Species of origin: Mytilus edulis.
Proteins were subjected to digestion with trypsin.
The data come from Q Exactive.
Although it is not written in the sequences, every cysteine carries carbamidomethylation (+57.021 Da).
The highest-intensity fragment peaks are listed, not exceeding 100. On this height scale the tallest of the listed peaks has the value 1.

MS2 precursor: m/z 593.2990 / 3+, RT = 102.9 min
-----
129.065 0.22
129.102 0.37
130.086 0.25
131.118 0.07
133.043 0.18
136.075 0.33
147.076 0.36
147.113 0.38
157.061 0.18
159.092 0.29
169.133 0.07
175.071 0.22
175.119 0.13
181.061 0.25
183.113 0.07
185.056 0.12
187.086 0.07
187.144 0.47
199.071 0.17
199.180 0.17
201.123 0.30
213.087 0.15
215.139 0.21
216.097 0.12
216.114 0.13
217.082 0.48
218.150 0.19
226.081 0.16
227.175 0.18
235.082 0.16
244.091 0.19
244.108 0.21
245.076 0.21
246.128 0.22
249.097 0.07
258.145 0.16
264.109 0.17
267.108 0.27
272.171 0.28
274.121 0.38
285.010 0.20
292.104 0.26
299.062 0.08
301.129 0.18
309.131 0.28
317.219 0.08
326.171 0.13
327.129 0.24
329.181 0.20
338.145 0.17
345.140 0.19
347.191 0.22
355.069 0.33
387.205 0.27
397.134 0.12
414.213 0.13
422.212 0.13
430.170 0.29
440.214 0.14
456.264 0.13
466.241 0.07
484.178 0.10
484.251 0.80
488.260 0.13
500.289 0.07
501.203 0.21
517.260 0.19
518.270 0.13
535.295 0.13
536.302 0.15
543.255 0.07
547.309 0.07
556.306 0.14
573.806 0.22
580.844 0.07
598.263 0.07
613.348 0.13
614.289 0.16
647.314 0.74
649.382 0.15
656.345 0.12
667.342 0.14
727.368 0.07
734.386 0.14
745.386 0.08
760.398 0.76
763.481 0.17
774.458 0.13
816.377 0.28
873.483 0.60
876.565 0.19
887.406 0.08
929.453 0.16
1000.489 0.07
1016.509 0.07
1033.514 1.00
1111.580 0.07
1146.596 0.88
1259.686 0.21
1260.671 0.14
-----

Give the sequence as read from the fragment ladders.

The precursor has m/z 593.2990 and charge 3+, which gives a neutral mass of 1776.875 Da.

y series (read from the C-terminus; start 19.018, water plus a proton):
y1 147.113: +128.095 = K
y2 218.150: +71.037 = A
y3 347.191: +129.041 = E
y4 484.251: +137.060 = H
y5 647.314: +163.063 = Y
y6 760.398: +113.084 = L/I
y7 873.483: +113.085 = L/I
y8 1033.514: +160.031 = C(+57.02)
y9 1146.596: +113.082 = L/I
y10 1259.686: +113.090 = L/I
From: last y ion; to: whole peptide (MH+); difference: 518.20 = unidentified residues

The steps fix [518.20 Da]LLCLLYHEAK, where a mass stands for residues that they leave open. L is written for L/I.

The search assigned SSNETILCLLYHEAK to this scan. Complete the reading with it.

518.20 = SSNET (calculated 518.197)
The whole peptide comes to 1776.872 Da, against 1776.875 measured.

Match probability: 0.99
Fragment ions:
129.10 → y1-H2O
130.09 → y1-NH3
133.04 → immonium C(cam)
136.08 → immonium Y
147.08 → a2
147.11 → y1
157.06 → b2-H2O
175.07 → b2
187.14 → int TI-CO
199.18 → int IL-CO
201.12 → y2-NH3
215.14 → int TI
216.10 → int NE-CO
218.15 → y2
226.08 → int NE-H2O
227.18 → int IL
244.09 → int NE
246.13 → int LC-CO
249.10 → int HE-H2O
267.11 → int HE
274.12 → int LC
301.13 → int YH
327.13 → int NET-H2O
329.18 → y3-H2O
338.15 → int HEA
345.14 → int NET
347.19 → y3
387.21 → int ILC
414.21 → int LYH
430.17 → int YHE
466.24 → y4-H2O
484.25 → y4
500.29 → int ILCL
517.26 → y8++
543.26 → int LYHE
573.81 → y9++
647.31 → y5
727.37 → b7-H2O
760.40 → y6
873.48 → y7
1033.51 → y8
1146.60 → y9
1259.69 → y10